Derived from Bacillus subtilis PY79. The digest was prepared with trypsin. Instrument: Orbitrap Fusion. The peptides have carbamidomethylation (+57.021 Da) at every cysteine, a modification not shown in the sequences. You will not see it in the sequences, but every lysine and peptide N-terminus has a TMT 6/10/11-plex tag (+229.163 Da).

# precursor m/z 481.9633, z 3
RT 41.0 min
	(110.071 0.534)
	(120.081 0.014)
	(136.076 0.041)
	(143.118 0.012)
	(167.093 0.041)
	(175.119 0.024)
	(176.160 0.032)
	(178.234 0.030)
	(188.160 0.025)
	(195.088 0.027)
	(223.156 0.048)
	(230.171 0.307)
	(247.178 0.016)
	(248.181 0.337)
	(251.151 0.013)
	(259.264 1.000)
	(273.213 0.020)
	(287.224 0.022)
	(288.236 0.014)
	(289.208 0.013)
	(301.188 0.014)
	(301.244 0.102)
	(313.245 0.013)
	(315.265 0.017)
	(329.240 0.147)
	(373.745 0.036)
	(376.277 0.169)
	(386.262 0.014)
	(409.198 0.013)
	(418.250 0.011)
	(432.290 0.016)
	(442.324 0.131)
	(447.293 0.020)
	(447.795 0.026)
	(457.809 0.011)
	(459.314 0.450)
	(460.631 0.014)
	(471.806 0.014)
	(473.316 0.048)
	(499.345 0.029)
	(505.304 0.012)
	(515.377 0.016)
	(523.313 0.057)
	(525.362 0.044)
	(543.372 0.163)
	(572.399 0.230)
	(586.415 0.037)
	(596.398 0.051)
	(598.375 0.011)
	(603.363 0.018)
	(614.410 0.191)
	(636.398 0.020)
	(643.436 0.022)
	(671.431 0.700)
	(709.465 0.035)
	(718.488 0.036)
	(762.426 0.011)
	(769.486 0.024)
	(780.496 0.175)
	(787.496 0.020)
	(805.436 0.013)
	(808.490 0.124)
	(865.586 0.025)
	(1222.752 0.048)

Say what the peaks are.
110.071 = imm H | 167.093 = int. GH-CO | 195.088 = int. GH | 223.156 = int. HI-CO | 230.171 = whole tag | 251.151 = int. HI | 301.244 = a1+ | 329.240 = b1+ | 376.277 = y1+ | 442.324 = b2+ | 459.314 = y2-CH4SO+ | 460.631 = precursor-CH4SO+++ | 505.304 = y2-H2O+ | 515.377 = a3+ | 523.313 = y2+ | 525.362 = b3-H2O+ | 543.372 = b3+ | 572.399 = y3-CH4SO+ | 586.415 = a4+ | 596.398 = b4-H2O+ | 614.410 = b4+ | 636.398 = y3+ | 643.436 = a5+ | 671.431 = b5+ | 780.496 = a6+ | 808.490 = b6+

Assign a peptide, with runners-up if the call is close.
VLTAGHIM(+15.99)K
Reliability: near certain

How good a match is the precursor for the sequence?
Calculated m/z 481.9634 implies an error of -0.3 ppm.

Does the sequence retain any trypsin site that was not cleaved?
No missed sites.